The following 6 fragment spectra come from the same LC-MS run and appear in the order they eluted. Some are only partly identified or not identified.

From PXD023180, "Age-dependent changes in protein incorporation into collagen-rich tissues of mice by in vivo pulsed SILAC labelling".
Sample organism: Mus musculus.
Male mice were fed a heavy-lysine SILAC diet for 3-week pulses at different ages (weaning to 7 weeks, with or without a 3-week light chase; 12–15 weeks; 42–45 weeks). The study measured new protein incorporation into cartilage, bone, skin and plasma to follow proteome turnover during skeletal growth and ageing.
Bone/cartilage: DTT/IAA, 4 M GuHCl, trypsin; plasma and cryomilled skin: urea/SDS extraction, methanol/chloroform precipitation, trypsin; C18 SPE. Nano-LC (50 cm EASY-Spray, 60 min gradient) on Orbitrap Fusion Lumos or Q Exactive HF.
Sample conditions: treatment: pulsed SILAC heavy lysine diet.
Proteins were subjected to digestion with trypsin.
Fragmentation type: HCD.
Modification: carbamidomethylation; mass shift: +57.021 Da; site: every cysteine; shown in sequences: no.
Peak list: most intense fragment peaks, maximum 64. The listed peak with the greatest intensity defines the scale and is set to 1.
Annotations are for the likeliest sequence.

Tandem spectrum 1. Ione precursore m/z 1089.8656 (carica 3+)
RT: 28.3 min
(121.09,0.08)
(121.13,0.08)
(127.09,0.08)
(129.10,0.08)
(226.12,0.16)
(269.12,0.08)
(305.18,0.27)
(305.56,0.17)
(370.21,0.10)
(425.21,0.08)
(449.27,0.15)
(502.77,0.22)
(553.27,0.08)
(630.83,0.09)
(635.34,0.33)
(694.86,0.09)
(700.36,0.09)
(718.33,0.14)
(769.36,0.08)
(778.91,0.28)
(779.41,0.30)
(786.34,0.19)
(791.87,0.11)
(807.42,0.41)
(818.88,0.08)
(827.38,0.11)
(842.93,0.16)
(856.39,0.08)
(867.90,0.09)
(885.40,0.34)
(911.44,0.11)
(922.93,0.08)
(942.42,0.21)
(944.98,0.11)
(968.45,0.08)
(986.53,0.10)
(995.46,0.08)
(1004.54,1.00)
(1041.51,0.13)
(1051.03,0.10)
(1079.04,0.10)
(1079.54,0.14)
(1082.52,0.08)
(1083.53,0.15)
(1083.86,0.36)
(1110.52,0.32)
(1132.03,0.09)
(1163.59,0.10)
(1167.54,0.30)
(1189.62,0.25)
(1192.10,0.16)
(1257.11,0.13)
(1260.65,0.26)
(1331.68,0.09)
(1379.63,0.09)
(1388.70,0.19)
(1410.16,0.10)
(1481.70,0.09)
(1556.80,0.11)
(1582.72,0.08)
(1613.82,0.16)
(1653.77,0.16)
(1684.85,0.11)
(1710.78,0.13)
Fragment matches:
| m/z | ion |
|---|---|
| 226.12 | y3(2+) |
| 425.21 | y8(2+) |
| 1163.59 | y11 |
| 995.46 | b9-NH3 |
| 856.39 | b16-NH3(2+) |
| 1083.86 | parent-H2O(3+) |
Hits:
- LMTMQRPGPYDRPGAGRGYNSIGRGAGFER (prob. 25%)

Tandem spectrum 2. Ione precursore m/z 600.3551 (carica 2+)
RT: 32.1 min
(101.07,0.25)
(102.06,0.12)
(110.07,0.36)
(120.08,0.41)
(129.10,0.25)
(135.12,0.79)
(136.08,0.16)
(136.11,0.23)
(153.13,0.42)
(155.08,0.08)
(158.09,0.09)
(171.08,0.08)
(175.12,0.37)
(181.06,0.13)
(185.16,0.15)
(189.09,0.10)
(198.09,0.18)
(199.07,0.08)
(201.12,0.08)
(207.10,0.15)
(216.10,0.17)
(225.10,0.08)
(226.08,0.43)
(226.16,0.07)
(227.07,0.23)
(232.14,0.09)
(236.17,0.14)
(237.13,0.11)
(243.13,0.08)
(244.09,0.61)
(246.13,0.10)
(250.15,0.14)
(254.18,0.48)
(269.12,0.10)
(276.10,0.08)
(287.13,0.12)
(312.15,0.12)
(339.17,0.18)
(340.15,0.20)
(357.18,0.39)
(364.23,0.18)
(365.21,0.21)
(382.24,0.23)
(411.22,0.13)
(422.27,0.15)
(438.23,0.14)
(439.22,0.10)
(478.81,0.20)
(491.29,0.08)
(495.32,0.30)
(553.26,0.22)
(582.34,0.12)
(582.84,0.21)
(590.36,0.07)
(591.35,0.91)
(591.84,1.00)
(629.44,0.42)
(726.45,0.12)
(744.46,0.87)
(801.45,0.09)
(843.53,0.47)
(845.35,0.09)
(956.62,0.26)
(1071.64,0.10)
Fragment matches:
| m/z | ion |
|---|---|
| 629.44 | y5 |
| 744.46 | y6 |
| 843.53 | y7 |
| 422.27 | y7(2+) |
| 956.62 | y8 |
| 478.81 | y8(2+) |
| 1071.64 | y9 |
| 244.09 | b2 |
| 357.18 | b3 |
| 129.10 | y1-H2O |
| 726.45 | y6-H2O |
| 226.08 | b2-H2O |
| 227.07 | b2-NH3 |
| 339.17 | b3-H2O |
| 340.15 | b3-NH3 |
| 438.23 | b4-H2O |
| 439.22 | b4-NH3 |
| 553.26 | b5-H2O |
| 101.07 | a1 |
| 216.10 | a2 |
| 591.35 | parent-H2O(2+) |
| 591.84 | parent-NH3(2+) |
Hits:
- QDLVDKLQLK (prob. 99%)
Calculated mass: 1198.6921 Da | Bond coverage: 5 of 9 | Residues whose order the peaks leave open: K6-K10

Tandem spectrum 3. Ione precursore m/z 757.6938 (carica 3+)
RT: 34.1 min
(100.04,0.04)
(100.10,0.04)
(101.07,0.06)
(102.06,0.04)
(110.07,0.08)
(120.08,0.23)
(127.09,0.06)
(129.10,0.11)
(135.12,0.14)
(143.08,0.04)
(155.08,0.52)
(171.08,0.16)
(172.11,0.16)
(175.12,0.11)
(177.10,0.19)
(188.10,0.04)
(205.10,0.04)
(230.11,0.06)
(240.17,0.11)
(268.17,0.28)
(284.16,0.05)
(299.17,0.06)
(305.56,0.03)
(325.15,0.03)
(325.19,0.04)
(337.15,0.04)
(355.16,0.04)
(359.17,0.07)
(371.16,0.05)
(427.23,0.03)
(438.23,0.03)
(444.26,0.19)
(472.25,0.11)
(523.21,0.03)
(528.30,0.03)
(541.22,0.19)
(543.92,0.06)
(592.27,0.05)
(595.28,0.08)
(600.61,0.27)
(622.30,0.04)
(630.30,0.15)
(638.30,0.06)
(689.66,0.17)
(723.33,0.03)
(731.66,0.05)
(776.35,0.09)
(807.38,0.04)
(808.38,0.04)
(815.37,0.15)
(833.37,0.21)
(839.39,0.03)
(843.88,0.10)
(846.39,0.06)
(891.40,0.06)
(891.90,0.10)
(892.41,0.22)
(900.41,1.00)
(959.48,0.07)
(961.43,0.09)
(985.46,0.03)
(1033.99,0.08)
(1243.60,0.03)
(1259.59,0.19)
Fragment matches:
| m/z | ion |
|---|---|
| 175.12 | y1 |
| 592.27 | y6 |
| 776.35 | y8 |
| 833.37 | y9 |
| 961.43 | y10 |
| 1259.59 | y13 |
| 630.30 | y13(2+) |
| 723.33 | y15(2+) |
| 815.37 | y17(2+) |
| 843.88 | y18(2+) |
| 900.41 | y19(2+) |
| 985.46 | y21(2+) |
| 1033.99 | y22(2+) |
| 689.66 | y22(3+) |
| 205.10 | b2 |
| 359.17 | b4 |
| 472.25 | b5 |
| 891.40 | y19-H2O(2+) |
| 891.90 | y19-NH3(2+) |
| 177.10 | a2 |
| 444.26 | a5 |
| 127.09 | internal PG-CO |
| 143.08 | internal P[Oxidation]G-CO |
| 155.08 | internal PG |
| 171.08 | internal P[Oxidation]G |
| 268.17 | internal PGL |
| 284.16 | internal GLP[Oxidation] |
| 299.17 | internal P[Oxidation]GK |
| 355.16 | internal P[Oxidation]GPS |
| 371.16 | internal PSGE |
| 438.23 | internal PGLP[Oxidation]G |
| 541.22 | internal P[Oxidation]GPSGE |
| 101.07 | imm(Q) |
| 102.06 | imm(E) |
| 120.08 | imm(F) |
Hits:
- GFPGLP[Oxidation]GPSGEP[Oxidation]GKQGPSGSSGER (prob. 75%)

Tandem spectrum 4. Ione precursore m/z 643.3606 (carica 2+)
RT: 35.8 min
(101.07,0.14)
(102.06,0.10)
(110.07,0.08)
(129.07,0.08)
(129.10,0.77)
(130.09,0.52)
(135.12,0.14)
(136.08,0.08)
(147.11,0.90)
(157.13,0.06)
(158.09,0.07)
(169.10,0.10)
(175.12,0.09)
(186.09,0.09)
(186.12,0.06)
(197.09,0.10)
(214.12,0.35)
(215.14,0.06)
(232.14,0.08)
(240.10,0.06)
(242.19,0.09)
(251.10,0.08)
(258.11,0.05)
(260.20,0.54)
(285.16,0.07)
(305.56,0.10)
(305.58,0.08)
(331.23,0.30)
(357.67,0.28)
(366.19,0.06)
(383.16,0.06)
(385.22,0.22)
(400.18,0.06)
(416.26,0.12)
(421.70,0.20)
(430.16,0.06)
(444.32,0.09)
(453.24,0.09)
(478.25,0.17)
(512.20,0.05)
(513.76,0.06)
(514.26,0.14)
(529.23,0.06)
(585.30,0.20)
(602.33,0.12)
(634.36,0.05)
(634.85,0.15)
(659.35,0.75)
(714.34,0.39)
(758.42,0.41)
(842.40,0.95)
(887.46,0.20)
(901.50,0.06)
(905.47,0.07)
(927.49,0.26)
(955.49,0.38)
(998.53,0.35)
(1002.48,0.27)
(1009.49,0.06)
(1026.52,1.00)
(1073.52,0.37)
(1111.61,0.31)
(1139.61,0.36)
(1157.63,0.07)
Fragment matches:
| m/z | ion |
|---|---|
| 147.11 | y1 |
| 260.20 | y2 |
| 331.23 | y3 |
| 444.32 | y4 |
| 901.50 | y8 |
| 385.22 | b3 |
| 514.26 | b4 |
| 585.30 | b5 |
| 714.34 | b6 |
| 357.67 | b6(2+) |
| 842.40 | b7 |
| 421.70 | b7(2+) |
| 955.49 | b8 |
| 478.25 | b8(2+) |
| 1026.52 | b9 |
| 513.76 | b9(2+) |
| 1139.61 | b10 |
| 129.10 | y1-H2O |
| 130.09 | y1-NH3 |
| 242.19 | y2-H2O |
| 1111.61 | y10-H2O |
| 1009.49 | b9-NH3 |
| 927.49 | a8 |
| 998.53 | a9 |
| 634.36 | parent-H2O(2+) |
| 634.85 | parent-NH3(2+) |
| 240.10 | internal EQ-H2O |
| 258.11 | internal EQ |
| 101.07 | imm(Q) |
| 102.06 | imm(E) |
Hits:
- RLDEAEQLALK (prob. 50%)
- RLDEAEQIALK (prob. 50%)

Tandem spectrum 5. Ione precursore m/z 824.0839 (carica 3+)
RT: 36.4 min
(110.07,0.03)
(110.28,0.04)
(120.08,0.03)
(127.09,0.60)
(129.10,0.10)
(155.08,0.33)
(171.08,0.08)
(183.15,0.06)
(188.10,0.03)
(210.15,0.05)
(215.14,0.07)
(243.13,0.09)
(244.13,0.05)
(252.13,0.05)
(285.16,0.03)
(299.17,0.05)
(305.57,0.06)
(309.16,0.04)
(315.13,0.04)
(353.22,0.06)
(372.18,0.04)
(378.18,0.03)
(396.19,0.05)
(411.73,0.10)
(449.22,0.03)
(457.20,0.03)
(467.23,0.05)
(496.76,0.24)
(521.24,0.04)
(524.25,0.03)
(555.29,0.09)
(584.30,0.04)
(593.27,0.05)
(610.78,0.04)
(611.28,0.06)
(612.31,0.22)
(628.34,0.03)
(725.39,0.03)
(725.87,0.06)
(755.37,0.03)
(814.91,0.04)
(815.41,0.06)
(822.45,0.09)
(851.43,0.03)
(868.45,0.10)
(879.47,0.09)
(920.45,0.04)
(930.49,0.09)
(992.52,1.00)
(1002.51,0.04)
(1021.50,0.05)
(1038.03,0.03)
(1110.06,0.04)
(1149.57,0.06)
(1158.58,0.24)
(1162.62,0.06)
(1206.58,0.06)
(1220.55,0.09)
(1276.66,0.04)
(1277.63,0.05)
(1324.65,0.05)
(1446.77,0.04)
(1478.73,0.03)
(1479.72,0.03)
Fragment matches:
| m/z | ion |
|---|---|
| 555.29 | y5 |
| 612.31 | y6 |
| 725.39 | y7 |
| 822.45 | y8 |
| 411.73 | y8(2+) |
| 879.47 | y9 |
| 992.52 | y10 |
| 496.76 | y10(2+) |
| 1162.62 | y12 |
| 1276.66 | y13 |
| 1446.77 | y15 |
| 930.49 | y19(2+) |
| 1002.51 | y21(2+) |
| 1038.03 | y22(2+) |
| 1110.06 | y24(2+) |
| 1158.58 | y25(2+) |
| 155.08 | b2 |
| 252.13 | b3 |
| 309.16 | b4 |
| 396.19 | b5 |
| 467.23 | b6 |
| 524.25 | b7 |
| 611.28 | b8 |
| 1478.73 | b17 |
| 1149.57 | y25-H2O(2+) |
| 378.18 | b5-H2O |
| 449.22 | b6-H2O |
| 593.27 | b8-H2O |
| 127.09 | a2 |
| 171.08 | internal P[Oxidation]G |
| 244.13 | internal KD |
| 285.16 | internal GLN |
| 299.17 | internal P[Oxidation]GK |
| 315.13 | internal GSP[Oxidation]G |
| 457.20 | internal PGSAGS |
| 584.30 | internal P[Oxidation]GKDGL |
| 1479.72 | b17 M+1 |
Hits:
- GPPGSAGSP[Oxidation]GKDGLNGLP[Oxidation]GPIGPP[Oxidation]GP[Oxidation]R (prob. 35%)
- GPPGSAGSP[Oxidation]GKDGLNGLP[Oxidation]GPIGP[Oxidation]P[Oxidation]GPR (prob. 35%)

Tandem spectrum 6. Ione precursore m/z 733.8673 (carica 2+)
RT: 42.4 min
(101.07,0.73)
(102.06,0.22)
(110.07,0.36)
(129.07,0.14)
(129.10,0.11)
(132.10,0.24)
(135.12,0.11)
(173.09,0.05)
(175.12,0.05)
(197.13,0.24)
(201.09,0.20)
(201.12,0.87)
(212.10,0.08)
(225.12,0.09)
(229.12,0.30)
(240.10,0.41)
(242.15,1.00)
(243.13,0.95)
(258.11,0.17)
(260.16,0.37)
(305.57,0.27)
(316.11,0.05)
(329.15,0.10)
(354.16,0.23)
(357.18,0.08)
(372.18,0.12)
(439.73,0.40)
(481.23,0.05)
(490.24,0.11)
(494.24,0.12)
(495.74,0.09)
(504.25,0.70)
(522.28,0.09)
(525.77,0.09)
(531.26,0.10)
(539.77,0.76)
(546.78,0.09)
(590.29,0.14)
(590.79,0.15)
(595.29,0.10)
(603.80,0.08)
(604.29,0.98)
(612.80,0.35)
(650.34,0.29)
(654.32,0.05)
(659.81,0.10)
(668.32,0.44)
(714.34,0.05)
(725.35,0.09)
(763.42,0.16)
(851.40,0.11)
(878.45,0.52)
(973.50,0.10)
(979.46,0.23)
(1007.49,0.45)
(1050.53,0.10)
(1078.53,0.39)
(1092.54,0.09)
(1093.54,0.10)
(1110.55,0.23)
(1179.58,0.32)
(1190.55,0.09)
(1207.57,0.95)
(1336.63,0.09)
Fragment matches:
| m/z | ion |
|---|---|
| 132.10 | y1 |
| 260.16 | y2 |
| 973.50 | y8 |
| 1110.55 | y9 |
| 229.12 | b2 |
| 357.18 | b3 |
| 494.24 | b4 |
| 650.34 | b5 |
| 763.42 | b6 |
| 878.45 | b7 |
| 439.73 | b7(2+) |
| 1007.49 | b8 |
| 504.25 | b8(2+) |
| 1078.53 | b9 |
| 539.77 | b9(2+) |
| 1207.57 | b10 |
| 604.29 | b10(2+) |
| 668.32 | b11(2+) |
| 242.15 | y2-H2O |
| 243.13 | y2-NH3 |
| 372.18 | y3-NH3 |
| 1092.54 | y9-H2O |
| 1093.54 | y9-NH3 |
| 546.78 | y9-H2O(2+) |
| 495.74 | b8-NH3(2+) |
| 531.26 | b9-NH3(2+) |
| 1190.55 | b10-NH3 |
| 595.29 | b10-H2O(2+) |
| 659.81 | b11-NH3(2+) |
| 201.12 | a2 |
| 1050.53 | a9 |
| 1179.58 | a10 |
| 725.35 | parent-NH3(2+) |
| 173.09 | internal EA-CO |
| 201.09 | internal EA |
| 240.10 | internal EQ-H2O |
| 258.11 | internal EQ |
| 316.11 | internal DEA |
| 329.15 | internal AEQ |
| 522.28 | internal HRLD |
| 101.07 | imm(Q) |
| 102.06 | imm(E) |
| 110.07 | imm(H) |
Hits:
- DLQHRLDEAEQL (prob. 50%)
- DLQHRLDEAEQI (prob. 50%)